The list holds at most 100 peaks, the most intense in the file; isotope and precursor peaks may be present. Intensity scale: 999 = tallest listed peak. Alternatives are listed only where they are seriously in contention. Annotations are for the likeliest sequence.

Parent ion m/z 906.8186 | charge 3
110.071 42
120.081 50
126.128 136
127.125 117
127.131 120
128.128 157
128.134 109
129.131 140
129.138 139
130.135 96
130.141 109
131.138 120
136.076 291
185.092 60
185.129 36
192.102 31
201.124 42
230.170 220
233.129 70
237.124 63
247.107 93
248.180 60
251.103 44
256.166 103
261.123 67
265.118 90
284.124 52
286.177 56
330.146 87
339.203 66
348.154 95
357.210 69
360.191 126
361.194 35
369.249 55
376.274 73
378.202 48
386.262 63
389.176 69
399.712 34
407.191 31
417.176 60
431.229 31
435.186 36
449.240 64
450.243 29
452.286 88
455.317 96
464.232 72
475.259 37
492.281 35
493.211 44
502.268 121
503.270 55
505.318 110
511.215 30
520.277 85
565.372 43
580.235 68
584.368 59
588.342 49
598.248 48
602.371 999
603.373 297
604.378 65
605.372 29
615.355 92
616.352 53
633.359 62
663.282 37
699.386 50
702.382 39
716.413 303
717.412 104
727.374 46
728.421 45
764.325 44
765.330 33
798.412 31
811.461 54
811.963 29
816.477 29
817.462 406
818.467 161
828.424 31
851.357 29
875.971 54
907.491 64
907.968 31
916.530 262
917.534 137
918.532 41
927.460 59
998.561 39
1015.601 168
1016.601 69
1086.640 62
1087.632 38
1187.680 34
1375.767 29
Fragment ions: 505.318 (y(2) +K(tmt)E), 602.371 (y(3) +P), 716.413 (y(4) +N), 817.462 (y(5) +T), 916.530 (y(6) +V), 1015.601 (y(7) +V), 1086.640 (y(8) +A), 1187.680 (y(9) +T), 1375.767 (y(11) +ST), 265.118 (b(2) +YT), 378.202 (b(3) +I), 449.240 (b(4) +A), 520.277 (b(5) +A), 633.359 (b(6) +L), 699.386 (y(4)-NH3), 998.561 (y(7)-NH3), 247.107 (b(2)-H2O), 360.191 (b(3)-H2O), 431.229 (b(4)-H2O), 502.268 (b(5)-H2O), 615.355 (b(6)-H2O), 237.124 (a(2)), 492.281 (a(5)), 185.092 (SP internal), 185.129 (IA internal), 201.124 (LS internal), 233.129 (PY-CO internal), 251.103 (YS internal), 256.166 (IAA internal), 261.123 (PY internal), 286.177 (TIA internal), 330.146 (SPY-H2O internal), 348.154 (SPY internal), 357.210 (TIAA internal), 369.249 (IAAL internal), 435.186 (SPYS internal), 455.317 (PK(tmt) internal), 511.215 (PYSY internal), 598.248 (PYSYS internal), 136.076 (imm Y), 230.170 (tag ion), 126.128 (reporter), 127.125 (reporter), 127.131 (reporter), 128.128 (reporter), 128.134 (reporter), 129.131 (reporter), 129.138 (reporter), 130.135 (reporter), 130.141 (reporter), 131.138 (reporter), 361.194 (b(3)-H2O M+1), 450.243 (b(4) M+1), 503.270 (b(5)-H2O M+1), 603.373 (y(3) M+1), 604.378 (y(3) M+2), 717.412 (y(4) M+1), 818.467 (y(5) M+1), 917.534 (y(6) M+1), 918.532 (y(6) M+2), 1016.601 (y(7) M+1)
ID: YTIAALLSPYSYSTTAVVTNPK(tmt)E
Confidence: high, 99%
Other candidates: nothing close
Mods: a TMT 6/10/11-plex tag on K22
Mass error: -1.0 ppm
Cleavages seen: 14 of 22
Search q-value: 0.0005
Protein match: Transthyretin (TTR, P02766)
Location: 125-147
Organism: Homo sapiens
Observed mass: 2717.434 Da
Order taken from the database: Y1-T2, L7-Y12, S13-T14, K22-E23

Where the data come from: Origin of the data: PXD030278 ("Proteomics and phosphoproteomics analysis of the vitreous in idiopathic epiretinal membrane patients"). Species sampled: Homo sapiens. The sample: material: vitreous humor. Cleaved with trypsin. The peptide ions were fragmented by HCD; the mass spectrometer was Orbitrap Exploris 480.